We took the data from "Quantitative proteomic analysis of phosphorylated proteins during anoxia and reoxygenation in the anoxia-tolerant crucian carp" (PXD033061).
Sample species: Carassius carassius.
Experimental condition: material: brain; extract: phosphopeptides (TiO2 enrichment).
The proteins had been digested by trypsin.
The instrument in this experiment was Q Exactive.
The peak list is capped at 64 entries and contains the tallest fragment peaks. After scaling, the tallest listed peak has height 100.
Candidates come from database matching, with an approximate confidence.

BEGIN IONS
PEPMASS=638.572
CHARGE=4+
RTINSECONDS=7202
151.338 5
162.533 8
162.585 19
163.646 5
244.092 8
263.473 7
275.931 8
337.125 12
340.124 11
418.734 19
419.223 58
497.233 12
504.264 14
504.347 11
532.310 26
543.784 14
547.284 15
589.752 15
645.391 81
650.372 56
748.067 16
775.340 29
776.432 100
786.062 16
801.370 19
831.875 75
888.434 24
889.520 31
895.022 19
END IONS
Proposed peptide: DSHIQHMDKVNDELLMLITGNK, 0.90
Modifications: none | Calculated mass: 2550.2570 Da | Share of listed intensity explained: 59% | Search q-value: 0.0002 | Measured neutral mass: 2550.259 Da | Order not fixed by the main ion series: D1-H3, I4-E13, T19-K22
Ions assigned: 340.12 b3; 419.22 y4; 532.31 y5; 645.39 y6; 775.34 b13 2+; 776.43 y7; 831.88 b14 2+; 888.43 b15 2+; 889.52 y8